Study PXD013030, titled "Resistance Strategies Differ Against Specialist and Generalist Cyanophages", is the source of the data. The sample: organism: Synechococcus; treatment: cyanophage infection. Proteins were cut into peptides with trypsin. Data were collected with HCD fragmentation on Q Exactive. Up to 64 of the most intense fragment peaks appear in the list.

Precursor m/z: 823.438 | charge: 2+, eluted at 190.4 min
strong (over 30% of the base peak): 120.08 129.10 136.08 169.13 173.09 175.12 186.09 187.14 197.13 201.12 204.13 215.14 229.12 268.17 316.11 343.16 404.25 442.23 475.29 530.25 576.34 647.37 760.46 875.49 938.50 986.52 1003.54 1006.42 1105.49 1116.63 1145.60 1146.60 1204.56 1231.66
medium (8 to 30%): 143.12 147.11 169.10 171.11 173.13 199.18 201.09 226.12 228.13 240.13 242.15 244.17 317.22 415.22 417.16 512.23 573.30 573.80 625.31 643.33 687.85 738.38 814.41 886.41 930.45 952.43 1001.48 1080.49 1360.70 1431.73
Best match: unknown